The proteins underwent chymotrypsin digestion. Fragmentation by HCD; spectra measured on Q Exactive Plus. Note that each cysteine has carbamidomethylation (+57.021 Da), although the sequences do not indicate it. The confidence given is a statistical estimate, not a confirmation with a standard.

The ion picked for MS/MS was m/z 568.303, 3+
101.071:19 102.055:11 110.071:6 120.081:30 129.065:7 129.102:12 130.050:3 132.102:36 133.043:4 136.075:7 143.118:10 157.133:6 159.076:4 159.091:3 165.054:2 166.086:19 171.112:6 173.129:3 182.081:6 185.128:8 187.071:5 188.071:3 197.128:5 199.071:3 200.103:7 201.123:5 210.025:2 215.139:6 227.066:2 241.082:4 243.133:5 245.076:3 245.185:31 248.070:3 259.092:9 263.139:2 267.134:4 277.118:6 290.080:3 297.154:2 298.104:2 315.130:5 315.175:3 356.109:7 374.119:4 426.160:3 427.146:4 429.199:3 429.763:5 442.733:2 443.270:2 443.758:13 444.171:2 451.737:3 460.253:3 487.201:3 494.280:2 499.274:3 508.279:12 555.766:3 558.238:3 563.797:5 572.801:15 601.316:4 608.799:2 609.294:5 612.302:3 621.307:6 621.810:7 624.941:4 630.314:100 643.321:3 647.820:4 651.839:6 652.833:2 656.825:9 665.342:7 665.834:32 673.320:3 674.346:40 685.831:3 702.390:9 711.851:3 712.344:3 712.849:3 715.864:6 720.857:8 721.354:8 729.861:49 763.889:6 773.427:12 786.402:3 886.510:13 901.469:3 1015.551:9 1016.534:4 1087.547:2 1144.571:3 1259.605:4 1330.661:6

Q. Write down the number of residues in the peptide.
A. Peptide length = 16 residues.

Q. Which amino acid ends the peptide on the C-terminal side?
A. Residue: leucine or isoleucine (L/I).

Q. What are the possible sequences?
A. ASRKSTAALEEDAQIL
Confidence: almost certain

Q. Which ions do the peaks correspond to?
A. y1 132.10; y2 245.19; b2 159.08; b3 315.18; b4 443.27; b7 702.39; b8 773.43; b9 886.51; b9 2+ 443.76; b10 1015.55; b10 2+ 508.28; b11 2+ 572.80; b12 2+ 630.31; b13 1330.66; b13 2+ 665.83; b14 2+ 729.86; b15 2+ 786.40; b10-H2O 2+ 499.27; b11-H2O 2+ 563.80; b12-H2O 2+ 621.31; b13-H2O 2+ 656.83; b14-H2O 2+ 720.86; b14-NH3 2+ 721.35; int(AL-CO) 157.13; int(AL) 185.13; int(DA) 187.07; int(AQ) 200.10; int(LE-CO) 215.14; int(ED-H2O) 227.07; int(EE-H2O) 241.08; int(LE) 243.13; int(ED) 245.08; int(EE) 259.09; int(DAQ) 315.13; int(EED-H2O) 356.11; int(EED) 374.12; int(EDAQ) 444.17; int(LEED) 487.20; immonium Q 101.07; immonium E 102.06; b12-H2O 2+ isotope 621.81

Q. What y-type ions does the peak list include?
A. y1 and y2.

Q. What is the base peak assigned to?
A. m/z 630.314 is identified as b12 2+, representing the first 12 residues (ASRKSTAALEED), charge 2+.

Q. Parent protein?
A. Rho guanine nucleotide exchange factor 7 (ARHGEF7, Q14155), residues 699 to 714.